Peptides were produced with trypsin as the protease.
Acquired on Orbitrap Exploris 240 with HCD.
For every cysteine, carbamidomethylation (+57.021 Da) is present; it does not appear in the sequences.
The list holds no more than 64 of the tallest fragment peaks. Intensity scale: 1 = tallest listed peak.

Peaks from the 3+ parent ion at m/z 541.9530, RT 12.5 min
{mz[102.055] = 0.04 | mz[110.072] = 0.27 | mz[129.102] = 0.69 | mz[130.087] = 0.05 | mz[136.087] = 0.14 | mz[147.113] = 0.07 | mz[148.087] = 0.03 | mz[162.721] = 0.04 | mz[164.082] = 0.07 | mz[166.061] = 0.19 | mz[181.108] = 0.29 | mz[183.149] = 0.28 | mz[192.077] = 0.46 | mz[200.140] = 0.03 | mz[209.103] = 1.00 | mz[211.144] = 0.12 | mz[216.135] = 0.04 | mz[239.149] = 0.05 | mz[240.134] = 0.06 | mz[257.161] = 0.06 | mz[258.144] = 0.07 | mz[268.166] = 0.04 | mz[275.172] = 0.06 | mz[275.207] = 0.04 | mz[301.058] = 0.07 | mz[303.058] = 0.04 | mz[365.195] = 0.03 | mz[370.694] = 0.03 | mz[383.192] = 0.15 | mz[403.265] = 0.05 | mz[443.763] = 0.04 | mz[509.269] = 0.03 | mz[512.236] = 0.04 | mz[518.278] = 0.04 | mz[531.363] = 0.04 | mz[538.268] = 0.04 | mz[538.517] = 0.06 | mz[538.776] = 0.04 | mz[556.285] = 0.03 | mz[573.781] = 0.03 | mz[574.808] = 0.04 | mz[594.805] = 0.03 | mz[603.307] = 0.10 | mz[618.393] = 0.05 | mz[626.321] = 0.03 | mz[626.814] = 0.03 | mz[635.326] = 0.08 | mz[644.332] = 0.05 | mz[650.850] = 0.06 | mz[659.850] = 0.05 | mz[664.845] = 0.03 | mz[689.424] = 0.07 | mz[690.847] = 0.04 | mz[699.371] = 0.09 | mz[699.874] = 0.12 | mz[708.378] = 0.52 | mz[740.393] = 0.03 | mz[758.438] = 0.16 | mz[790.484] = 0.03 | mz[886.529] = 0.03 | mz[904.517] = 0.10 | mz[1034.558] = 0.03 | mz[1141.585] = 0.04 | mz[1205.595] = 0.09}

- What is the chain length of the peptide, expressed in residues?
  A total of 16 residues.

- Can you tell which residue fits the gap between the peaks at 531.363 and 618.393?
  A residue mass of 87.032, that of serine (S), matches the observed gap of 87.030.

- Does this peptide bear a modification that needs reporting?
  No.

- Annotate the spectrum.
  209.103: b(2); 129.102: y(1)-H2O; 708.378: y(14)²⁺; 181.108: a(2); 183.149: int PL-CO; 110.072: immonium H; 383.192: int PLGD; 699.874: y(14)-NH3²⁺; 211.144: int PL; 904.517: y(9); 603.307: y(12)²⁺; 699.371: y(14)-H2O²⁺; 1205.595: y(12); 147.113: y(1); 689.424: y(6); 258.144: y(2)-NH3; 257.161: y(2)-H2O; 650.850: y(13)-H2O²⁺; 275.172: y(2); 130.087: y(1)-NH3; 659.850: y(13)²⁺; 403.265: y(3); 618.393: y(5); 102.055: immonium E; 216.135: int SK; 443.763: y(9)-H2O²⁺; 512.236: int PLGDE; 268.166: int PLG; 531.363: y(4); 574.808: y(11)²⁺; 594.805: y(12)-NH3²⁺; 790.484: y(7)

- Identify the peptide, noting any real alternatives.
  1) AHPLGDEGGTASKKQK - 0.99